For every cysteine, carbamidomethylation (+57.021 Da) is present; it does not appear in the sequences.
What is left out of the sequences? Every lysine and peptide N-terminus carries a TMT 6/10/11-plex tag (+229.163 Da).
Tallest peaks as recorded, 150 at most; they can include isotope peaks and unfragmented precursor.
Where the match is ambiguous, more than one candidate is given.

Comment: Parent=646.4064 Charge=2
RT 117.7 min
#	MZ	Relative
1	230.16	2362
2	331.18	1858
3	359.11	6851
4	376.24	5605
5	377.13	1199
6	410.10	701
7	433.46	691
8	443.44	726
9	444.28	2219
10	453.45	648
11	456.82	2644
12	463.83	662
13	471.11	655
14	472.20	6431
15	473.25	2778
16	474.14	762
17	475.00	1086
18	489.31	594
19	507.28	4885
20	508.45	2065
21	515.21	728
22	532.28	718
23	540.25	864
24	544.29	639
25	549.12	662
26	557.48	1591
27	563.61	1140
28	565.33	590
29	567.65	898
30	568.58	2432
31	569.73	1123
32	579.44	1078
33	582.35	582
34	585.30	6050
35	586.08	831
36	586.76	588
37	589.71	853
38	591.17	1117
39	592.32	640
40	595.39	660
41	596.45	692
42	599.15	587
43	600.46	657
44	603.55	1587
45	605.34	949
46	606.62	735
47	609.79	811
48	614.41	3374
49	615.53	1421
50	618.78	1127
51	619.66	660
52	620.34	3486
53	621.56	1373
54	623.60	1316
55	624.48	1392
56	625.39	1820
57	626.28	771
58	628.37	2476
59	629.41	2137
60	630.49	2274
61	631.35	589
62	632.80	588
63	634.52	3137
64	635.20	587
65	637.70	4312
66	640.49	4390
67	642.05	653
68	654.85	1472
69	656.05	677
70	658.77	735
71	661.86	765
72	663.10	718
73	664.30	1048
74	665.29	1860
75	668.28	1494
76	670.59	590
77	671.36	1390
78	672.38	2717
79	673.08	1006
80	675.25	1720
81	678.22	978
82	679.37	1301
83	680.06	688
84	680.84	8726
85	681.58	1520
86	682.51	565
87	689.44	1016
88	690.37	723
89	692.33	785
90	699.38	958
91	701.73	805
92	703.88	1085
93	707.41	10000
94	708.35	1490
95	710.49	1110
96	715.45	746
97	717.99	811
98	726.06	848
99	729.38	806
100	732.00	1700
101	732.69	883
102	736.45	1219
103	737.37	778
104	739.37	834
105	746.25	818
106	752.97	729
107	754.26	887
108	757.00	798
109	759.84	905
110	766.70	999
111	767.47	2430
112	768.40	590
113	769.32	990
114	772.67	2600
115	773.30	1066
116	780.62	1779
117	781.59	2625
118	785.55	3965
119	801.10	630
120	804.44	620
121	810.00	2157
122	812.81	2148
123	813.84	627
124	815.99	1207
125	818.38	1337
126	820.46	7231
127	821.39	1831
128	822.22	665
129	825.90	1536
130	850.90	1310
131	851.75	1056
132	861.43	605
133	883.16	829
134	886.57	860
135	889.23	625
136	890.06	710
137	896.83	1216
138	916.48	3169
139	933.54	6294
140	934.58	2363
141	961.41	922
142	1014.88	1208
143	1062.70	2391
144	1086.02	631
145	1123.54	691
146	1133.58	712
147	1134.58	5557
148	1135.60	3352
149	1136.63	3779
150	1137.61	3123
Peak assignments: y_1 +K (376.24), y_2 +M (507.28), y_3 +L (620.34), y_4 +S (707.41), y_5 +I (820.46), y_6 +I (933.54), b_1 +E (359.11), b_2 +I (472.20), b_3 +I (585.30), b_4 +S (672.38), b_5 +L (785.55), b_6 +M (916.48), y_2-18 (489.31), b_5-18 (767.47), a_1 (331.18), a_2 (444.28), p-18^2 (637.70), y_1+i (377.13), b_2+i (473.25), y_2+i (508.45), y_4+i (708.35), b_5-18+i (768.40), y_5+i (821.39), y_6+i (934.58)
Ranked matches:
1. EIISLMK (0.99)
Mods: only the fixed ones
Explained intensity: 36%
Cleavages seen: 6 of 6
Source protein: Receptor-interacting serine/threonine-protein kinase 1 (RIPK1, Q13546)
Measured neutral mass: 1290.798 Da

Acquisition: The sample was obtained from Homo sapiens. Proteolysis was carried out with trypsin. Run on Orbitrap Fusion, fragmented with CID. Fragment m/z values are accurate only to about 0.5.